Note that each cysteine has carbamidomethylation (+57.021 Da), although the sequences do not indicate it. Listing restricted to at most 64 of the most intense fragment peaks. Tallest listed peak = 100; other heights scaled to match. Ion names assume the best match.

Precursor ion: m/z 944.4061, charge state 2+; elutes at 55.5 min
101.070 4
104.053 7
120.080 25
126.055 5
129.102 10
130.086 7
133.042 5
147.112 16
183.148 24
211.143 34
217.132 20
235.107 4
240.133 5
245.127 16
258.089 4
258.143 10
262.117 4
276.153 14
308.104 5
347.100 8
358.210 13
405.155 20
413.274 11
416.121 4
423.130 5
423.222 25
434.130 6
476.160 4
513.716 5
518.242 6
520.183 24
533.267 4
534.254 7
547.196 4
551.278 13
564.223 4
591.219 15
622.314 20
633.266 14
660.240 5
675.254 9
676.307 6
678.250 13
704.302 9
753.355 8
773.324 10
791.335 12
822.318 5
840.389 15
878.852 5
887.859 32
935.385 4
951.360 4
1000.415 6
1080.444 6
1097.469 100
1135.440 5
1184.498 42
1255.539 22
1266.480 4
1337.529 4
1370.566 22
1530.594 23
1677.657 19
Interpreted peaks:
147.112  y1 +K
276.153  y2 +E
423.222  y3 +F
551.278  y4 +Q
622.314  y5 +A
753.355  y6 +M
840.389  y7 +S
1000.415  y8 +C
1097.469  y9 +P
1184.498  y10 +S
1255.539  y11 +A
1370.566  y12 +D
1530.594  y13 +C
1677.657  y14 +F
887.859  y15 2+ +P
211.143  b2 +LP
358.210  b3 +F
518.242  b4 +C
633.266  b5 +D
704.302  b6 +A
791.335  b7 +S
1135.440  b10 +PCS
1266.480  b11 +M
1337.529  b12 +A
129.102  y1-H2O
130.086  y1-NH3
258.143  y2-H2O
533.267  y4-H2O
534.254  y4-NH3
1080.444  y9-NH3
878.852  y15-H2O 2+
773.324  b7-H2O
183.148  a2
676.307  a6
217.132  internal-PF-CO
245.127  internal-PF
258.089  internal-PC
308.104  internal-FC
347.100  internal-CDA
405.155  internal-PFC
423.130  internal-FCD
434.130  internal-CDAS
476.160  internal-PCSM
520.183  internal-PFCD
547.196  internal-PCSMA
591.219  internal-PFCDA
675.254  internal-PCSMAQ
678.250  internal-PFCDAS
101.070  imm Q
104.053  imm M
120.080  imm F
133.042  imm C(cam)
Rank 1: LPFCDASPCSMAQFEK
Confidence: near certain, 99%
Also possible: n/a
PTMs: only the fixed ones
Elemental formula: C81H122N20O26S3
Calculated mass: 1886.8001 Da
Mass error: -1.3 ppm
Matched intensity: 93%
Backbone bonds with an ion: 15 of 15
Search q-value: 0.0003
Measured neutral mass: 1886.798 Da

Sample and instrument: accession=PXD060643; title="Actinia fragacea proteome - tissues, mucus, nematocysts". Sample source (organism): Actinia fragacea. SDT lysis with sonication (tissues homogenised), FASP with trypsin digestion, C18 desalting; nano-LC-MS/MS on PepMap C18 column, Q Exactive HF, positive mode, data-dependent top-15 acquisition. Conditions of this sample: extract: SDT buffer protein extract, trypsin digest. Digestion: trypsin. Data acquired on Q Exactive HF.